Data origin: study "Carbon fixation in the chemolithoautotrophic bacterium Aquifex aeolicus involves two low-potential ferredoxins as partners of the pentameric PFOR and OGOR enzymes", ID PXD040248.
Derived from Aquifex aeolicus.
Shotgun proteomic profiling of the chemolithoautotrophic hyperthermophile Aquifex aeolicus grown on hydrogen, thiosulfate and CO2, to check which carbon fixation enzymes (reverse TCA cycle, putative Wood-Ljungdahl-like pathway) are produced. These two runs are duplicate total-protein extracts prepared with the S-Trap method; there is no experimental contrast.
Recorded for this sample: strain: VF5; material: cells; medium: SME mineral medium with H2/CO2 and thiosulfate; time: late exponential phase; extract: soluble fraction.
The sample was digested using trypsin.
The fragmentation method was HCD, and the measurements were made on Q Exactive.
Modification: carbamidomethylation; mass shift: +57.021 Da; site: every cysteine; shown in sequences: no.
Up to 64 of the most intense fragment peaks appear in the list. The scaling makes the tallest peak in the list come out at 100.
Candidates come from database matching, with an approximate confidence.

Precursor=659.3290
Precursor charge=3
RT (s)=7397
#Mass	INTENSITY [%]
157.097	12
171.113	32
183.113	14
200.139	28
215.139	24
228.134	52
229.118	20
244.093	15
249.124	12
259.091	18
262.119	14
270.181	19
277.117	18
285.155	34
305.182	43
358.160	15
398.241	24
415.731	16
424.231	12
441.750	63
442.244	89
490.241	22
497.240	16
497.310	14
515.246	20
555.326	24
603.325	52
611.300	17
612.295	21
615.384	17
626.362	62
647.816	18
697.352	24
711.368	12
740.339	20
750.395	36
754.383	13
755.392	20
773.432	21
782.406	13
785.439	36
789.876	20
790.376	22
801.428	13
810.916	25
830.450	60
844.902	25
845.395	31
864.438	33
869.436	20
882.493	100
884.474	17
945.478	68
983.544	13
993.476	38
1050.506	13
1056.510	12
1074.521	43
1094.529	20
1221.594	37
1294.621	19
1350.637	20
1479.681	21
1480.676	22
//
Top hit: LGVQVEEFEDGFAIHGTK
Confidence: 0.99
Chemical formula: C89H134N22O29
Precursor error: -1.8 ppm
Cleavages seen: 14 of 17
Measured neutral mass: 1974.965 Da
Order not shown by the fragments: L1-G2, G16-K18
Annotation:
442.244  y4
945.478  y9
626.362  b6
830.450  y8
228.134  int VQ
1074.521  y10
305.182  y3
1221.594  y11
285.155  int GVQ
171.113  b2
845.395  y15-NH3^2+
200.139  int VQ-CO
844.902  y15-H2O^2+
555.326  y5
398.241  b4
1480.676  y13 13C
790.376  y14^2+ 13C
1479.681  y13
773.432  y7
740.339  y13^2+
789.876  y14^2+
1350.637  b12
755.392  b7
229.118  int VE
270.181  b3
277.117  int EF
259.091  int EE
611.300  y11^2+
415.731  y8^2+
358.160  int VEE
497.310  b5
157.097  int GV
249.124  int EF-CO
1056.510  y10-H2O
424.231  y4-H2O